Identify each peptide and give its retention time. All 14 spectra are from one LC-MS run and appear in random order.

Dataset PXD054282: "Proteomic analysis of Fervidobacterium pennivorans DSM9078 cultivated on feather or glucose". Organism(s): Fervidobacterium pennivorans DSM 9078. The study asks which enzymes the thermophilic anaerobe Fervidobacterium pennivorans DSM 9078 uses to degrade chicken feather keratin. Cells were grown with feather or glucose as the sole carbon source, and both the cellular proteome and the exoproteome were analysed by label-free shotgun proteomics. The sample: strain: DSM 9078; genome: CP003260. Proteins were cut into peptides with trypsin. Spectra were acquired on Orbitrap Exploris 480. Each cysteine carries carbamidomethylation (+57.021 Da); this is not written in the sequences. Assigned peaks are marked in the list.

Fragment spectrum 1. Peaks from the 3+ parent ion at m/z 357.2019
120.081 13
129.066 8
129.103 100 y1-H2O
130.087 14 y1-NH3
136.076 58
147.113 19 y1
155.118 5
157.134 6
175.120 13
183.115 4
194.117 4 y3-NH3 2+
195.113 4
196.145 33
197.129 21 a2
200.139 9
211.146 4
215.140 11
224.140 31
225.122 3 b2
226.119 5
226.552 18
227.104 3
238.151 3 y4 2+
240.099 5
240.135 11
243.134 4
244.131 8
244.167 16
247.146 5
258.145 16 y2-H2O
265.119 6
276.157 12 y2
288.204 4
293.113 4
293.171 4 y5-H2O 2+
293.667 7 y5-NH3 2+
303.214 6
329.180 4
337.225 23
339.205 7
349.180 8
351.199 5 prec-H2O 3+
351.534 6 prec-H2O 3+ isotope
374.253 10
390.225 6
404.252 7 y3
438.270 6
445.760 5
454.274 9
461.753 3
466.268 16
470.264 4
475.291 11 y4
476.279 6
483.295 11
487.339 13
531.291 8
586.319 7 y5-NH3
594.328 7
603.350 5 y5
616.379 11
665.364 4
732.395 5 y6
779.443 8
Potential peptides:
* [Gln->pyro-Glu]-QLLEQAKEK	high, 99%
Eluted at 18.3 min

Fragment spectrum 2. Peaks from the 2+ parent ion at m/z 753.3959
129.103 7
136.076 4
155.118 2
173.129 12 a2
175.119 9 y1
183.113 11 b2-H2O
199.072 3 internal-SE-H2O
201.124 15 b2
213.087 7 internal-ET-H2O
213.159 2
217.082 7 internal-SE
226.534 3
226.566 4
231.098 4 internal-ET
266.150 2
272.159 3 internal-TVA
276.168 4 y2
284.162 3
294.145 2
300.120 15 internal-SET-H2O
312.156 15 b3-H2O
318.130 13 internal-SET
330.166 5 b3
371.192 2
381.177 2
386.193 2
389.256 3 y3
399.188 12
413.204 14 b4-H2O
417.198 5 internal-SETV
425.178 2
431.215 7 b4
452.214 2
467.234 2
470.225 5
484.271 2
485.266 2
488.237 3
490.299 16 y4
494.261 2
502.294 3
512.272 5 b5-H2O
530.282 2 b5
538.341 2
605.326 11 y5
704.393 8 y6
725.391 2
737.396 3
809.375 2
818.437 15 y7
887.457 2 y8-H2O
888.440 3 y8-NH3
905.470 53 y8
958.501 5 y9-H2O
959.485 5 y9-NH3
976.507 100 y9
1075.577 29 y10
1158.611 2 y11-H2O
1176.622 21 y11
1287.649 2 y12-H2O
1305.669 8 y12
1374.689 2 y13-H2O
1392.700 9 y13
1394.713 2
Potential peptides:
* ISETVASNVDTITR	high, 99%
Eluted at 47.4 min

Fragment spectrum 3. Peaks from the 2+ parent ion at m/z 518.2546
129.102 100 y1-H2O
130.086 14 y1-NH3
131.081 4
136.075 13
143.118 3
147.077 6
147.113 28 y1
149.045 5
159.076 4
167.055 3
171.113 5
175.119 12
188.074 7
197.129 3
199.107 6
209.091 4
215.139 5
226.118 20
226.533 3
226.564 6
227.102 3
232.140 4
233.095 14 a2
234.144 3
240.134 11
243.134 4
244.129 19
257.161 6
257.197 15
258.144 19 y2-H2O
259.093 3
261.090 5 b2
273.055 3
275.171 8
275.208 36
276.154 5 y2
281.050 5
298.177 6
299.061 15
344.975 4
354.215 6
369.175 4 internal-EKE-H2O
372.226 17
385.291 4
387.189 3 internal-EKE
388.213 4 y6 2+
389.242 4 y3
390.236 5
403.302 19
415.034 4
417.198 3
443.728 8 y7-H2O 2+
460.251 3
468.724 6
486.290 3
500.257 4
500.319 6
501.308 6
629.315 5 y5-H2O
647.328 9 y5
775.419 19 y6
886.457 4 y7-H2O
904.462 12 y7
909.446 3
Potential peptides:
* MEKEEIEK	high, 99%
Eluted at 14.8 min

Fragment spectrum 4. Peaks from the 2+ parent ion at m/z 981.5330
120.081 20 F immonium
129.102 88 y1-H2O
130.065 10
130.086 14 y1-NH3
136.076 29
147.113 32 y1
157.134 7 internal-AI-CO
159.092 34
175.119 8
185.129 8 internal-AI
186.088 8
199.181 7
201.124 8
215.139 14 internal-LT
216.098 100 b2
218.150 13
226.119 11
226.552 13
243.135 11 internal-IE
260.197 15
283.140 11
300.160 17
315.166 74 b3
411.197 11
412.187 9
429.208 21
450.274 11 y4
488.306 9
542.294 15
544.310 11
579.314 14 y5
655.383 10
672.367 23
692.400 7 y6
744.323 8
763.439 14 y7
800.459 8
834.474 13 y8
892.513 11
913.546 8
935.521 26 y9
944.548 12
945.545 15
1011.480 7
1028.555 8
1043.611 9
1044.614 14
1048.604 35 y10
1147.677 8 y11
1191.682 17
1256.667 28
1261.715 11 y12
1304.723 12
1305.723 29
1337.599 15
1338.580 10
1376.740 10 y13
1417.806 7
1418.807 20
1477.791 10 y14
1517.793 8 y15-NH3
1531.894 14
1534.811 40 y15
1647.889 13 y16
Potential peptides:
* TNVIGTDNVLTAAIEFGVK	high, 99%
Eluted at 98.8 min

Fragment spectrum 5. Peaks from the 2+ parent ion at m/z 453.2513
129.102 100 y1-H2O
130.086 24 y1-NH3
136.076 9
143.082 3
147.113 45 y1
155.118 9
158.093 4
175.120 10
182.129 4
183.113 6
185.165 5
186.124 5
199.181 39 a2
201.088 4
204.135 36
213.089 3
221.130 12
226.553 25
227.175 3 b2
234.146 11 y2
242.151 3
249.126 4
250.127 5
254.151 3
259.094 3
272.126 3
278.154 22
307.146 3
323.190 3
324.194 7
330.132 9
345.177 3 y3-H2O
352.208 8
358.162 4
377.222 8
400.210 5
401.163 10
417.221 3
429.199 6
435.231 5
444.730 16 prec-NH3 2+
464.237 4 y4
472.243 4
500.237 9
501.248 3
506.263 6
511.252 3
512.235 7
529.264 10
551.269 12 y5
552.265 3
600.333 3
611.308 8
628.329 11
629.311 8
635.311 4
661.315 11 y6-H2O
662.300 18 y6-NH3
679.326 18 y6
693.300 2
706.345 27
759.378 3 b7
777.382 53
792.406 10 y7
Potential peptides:
* IIQSTESK	high, 99%
Eluted at 14.4 min

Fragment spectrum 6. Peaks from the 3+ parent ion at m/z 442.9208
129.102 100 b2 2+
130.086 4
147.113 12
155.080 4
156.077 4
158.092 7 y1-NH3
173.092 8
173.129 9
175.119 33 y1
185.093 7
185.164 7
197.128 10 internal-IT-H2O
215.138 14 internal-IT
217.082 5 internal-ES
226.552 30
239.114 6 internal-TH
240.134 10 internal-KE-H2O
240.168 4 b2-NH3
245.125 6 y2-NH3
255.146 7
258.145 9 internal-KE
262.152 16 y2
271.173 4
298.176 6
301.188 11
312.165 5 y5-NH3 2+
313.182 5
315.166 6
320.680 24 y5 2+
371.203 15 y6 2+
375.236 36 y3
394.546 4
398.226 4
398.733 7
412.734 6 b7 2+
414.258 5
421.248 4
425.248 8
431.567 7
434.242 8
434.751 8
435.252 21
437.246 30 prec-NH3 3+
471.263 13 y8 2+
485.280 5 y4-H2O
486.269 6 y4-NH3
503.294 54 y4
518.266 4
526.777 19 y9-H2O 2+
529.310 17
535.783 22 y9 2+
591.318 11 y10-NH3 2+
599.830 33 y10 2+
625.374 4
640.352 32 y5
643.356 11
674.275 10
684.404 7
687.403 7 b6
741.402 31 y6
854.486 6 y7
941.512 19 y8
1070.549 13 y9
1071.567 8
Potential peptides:
* KKESITHQISR	high, 99%
Eluted at 13.7 min

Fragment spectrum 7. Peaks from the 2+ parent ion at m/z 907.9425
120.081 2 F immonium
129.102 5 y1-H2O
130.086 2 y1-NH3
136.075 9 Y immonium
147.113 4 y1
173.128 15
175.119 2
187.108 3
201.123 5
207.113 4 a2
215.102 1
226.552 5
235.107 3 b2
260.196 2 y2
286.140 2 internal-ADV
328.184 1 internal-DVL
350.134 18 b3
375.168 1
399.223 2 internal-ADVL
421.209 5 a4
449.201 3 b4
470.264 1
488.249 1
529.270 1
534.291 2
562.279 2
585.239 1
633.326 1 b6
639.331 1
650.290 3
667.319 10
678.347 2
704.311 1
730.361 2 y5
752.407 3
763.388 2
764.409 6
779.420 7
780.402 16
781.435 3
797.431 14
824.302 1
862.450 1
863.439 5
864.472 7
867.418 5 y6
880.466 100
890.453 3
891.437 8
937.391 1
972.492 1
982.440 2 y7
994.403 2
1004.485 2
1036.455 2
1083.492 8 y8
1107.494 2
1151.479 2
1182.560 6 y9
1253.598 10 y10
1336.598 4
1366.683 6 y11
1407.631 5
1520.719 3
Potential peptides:
* YADVLAVTDHCYFLK	high, 99%
Probably mixed in: TVEDSAILM[Oxidation]NIIAGKDENDSTTVDR [z=3] - 175.119 y1; 201.123 b2; 1036.455 y9; 1151.479 y10; 1336.598 y12; 1407.631 y13; 1520.719 y14
Eluted at 75.0 min

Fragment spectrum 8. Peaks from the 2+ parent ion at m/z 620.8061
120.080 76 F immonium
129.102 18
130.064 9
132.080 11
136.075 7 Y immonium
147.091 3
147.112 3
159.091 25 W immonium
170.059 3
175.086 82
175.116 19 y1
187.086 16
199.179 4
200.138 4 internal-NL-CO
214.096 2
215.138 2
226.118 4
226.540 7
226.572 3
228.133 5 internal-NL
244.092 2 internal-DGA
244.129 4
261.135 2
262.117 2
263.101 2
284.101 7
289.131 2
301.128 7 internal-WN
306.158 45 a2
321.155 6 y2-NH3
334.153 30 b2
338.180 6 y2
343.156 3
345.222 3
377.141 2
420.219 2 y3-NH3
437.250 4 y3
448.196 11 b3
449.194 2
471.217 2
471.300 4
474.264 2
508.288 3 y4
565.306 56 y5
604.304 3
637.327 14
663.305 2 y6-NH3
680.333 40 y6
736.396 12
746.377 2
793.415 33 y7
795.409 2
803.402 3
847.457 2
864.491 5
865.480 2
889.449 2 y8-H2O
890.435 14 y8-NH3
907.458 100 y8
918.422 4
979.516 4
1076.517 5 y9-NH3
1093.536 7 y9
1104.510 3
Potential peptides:
* FWNLDGAVYR	high, 99%
Eluted at 75.6 min

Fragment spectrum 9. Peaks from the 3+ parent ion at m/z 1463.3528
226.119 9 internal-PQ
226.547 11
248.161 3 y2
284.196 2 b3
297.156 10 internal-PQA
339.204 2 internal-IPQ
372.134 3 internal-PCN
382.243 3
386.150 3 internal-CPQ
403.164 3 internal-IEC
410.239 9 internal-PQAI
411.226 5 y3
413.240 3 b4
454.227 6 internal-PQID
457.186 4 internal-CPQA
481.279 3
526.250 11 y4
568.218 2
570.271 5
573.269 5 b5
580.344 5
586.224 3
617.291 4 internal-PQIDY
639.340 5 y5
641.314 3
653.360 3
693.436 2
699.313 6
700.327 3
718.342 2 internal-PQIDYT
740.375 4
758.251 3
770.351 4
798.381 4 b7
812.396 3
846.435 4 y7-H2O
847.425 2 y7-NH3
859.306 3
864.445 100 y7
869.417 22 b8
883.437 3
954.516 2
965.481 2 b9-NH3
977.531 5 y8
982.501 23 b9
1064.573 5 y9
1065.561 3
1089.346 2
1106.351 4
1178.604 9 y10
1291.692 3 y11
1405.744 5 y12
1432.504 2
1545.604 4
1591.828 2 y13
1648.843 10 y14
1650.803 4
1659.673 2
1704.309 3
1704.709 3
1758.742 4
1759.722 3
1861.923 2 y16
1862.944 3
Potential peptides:
* AVIECPQAIPCNPCETSCPTGAINVGWNINSIPQIDYTK	high, 99%
Eluted at 97.2 min

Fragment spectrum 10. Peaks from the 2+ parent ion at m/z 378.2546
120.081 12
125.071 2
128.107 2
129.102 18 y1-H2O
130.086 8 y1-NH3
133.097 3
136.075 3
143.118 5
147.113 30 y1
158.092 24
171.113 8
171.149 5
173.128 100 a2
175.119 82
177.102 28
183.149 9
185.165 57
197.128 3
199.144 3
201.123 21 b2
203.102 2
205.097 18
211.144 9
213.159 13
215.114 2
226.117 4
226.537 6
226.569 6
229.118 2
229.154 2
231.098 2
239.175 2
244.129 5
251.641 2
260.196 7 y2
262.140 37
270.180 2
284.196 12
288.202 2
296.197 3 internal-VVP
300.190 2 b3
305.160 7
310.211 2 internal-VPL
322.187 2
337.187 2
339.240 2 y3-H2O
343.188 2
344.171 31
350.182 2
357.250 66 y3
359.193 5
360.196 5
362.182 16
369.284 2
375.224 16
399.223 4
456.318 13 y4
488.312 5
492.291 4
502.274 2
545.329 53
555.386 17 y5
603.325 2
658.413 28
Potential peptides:
* SLVVPLK	high, 98%
Probably mixed in: VLGLIDK [z=2] - 213.159 b2; 262.140 y2; 270.180 b3; 375.224 y3; 545.329 y5; 658.413 y6
Eluted at 48.2 min

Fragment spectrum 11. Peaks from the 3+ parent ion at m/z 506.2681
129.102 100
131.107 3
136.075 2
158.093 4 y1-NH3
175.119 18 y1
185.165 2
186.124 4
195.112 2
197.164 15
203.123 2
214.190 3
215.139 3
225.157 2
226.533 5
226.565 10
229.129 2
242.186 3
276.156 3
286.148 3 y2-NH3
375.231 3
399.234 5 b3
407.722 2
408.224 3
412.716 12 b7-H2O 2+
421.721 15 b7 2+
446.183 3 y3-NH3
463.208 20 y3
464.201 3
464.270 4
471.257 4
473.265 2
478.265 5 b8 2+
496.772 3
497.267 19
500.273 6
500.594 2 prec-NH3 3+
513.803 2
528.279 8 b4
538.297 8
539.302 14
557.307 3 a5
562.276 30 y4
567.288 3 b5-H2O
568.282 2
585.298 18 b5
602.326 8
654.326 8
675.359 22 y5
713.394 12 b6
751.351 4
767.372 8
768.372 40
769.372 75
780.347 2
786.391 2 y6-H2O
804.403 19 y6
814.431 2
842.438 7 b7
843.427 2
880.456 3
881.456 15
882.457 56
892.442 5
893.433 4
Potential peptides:
* RLEEGKEIVCQR	high, 99%
Eluted at 19.9 min

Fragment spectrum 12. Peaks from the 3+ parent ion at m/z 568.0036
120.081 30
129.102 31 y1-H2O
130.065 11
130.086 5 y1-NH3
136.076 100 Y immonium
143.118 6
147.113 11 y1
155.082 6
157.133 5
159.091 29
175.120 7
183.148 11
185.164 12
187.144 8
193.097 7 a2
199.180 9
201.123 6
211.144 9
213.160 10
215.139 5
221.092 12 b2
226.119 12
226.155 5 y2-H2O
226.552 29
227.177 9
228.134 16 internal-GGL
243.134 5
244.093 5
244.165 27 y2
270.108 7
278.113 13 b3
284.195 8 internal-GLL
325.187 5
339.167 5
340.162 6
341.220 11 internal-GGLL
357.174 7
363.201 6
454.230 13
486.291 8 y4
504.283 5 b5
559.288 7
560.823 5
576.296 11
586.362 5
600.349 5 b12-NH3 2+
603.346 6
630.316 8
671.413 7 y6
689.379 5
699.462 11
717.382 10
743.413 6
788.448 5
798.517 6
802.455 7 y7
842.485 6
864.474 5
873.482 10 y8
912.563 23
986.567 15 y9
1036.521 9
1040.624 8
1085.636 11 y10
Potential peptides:
* YGGLLIVLAMGKEIPK	high, 99%
Eluted at 92.8 min

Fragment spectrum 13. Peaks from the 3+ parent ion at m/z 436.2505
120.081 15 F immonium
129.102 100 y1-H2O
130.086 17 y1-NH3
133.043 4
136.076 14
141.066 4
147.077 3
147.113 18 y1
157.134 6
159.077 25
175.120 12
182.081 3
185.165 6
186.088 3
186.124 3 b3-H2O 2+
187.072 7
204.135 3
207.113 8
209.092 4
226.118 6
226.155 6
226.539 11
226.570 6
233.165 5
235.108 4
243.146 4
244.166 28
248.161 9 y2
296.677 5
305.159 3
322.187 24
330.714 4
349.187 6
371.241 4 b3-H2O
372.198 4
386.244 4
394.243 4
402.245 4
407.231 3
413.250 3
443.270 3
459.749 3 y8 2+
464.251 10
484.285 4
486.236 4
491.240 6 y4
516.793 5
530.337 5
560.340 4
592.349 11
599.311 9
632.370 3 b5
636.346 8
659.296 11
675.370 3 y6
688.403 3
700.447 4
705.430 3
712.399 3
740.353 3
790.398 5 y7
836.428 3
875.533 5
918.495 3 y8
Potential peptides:
* KFLKDAINETK	high, 99%
Probably mixed in: DANKGLIKGYPK [z=3] - 187.072 b2; 244.166 y2; 407.231 y3; 464.251 y4; 486.236 b5; 592.349 y5; 705.430 y6; 712.399 b7; 875.533 y8
Eluted at 23.2 min

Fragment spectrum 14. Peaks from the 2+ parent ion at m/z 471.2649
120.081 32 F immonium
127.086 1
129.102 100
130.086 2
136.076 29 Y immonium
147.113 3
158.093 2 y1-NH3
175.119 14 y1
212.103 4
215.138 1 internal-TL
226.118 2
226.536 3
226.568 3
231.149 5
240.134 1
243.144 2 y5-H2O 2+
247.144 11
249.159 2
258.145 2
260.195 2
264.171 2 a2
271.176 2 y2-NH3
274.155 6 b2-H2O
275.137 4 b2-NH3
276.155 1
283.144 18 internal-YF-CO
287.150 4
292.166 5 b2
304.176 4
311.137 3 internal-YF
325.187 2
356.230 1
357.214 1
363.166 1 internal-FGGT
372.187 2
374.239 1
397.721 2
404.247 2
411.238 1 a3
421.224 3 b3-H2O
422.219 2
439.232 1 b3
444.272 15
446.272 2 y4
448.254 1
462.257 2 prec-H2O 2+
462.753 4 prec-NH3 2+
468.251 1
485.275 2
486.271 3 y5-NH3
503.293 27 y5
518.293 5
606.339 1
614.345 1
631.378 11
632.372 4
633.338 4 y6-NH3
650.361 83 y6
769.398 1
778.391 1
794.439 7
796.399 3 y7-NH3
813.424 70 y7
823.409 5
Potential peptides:
* KYFGGTLR	high, 99%
Eluted at 24.8 min